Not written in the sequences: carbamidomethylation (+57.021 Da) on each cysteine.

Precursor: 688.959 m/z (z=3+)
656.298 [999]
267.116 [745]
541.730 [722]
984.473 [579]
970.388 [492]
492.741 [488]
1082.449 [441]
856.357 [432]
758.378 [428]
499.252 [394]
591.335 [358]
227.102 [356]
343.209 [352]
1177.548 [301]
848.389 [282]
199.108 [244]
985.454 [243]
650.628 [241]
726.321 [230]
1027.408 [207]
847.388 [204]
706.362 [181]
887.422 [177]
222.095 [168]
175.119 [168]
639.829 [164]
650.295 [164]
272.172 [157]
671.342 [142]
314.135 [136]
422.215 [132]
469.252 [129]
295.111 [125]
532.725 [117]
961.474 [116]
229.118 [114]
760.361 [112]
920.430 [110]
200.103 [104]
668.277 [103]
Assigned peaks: {"y1": 175.119, "y2": 272.172, "y7-H3PO4^2": 422.215, "y9-H3PO4^2": 499.252, "y5-H3PO4": 591.335, "p-H3PO4^3": 656.298, "y6-H3PO4": 706.362, "b5": 726.321, "b7": 970.388, "b8": 1027.408}
Candidate: YRYQDEDGPHDHS(ph)LPR
Estimated confidence: confident, 99%
Mods: phosphorylation on S13
Chemical formula: C85H122N27O32P
Share of listed intensity explained: 29%
Cleavages seen: 5 of 15
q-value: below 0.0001
Species: Mus musculus
Order not shown by the fragments: Y1-D5, E6-D7, P9-L14

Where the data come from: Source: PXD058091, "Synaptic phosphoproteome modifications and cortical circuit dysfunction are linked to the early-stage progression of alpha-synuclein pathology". Taxonomy: Mus musculus. The sample: strain: C57; material: sensorimotor cortex homogenate; treatment: monomeric alpha-synuclein (control); time: 3 months post-injection; extract: phosphopeptide enrichment (PolyMAC). The proteins underwent trypsin digestion. For these measurements the instrument was Orbitrap Fusion Lumos and fragmentation was done by HCD.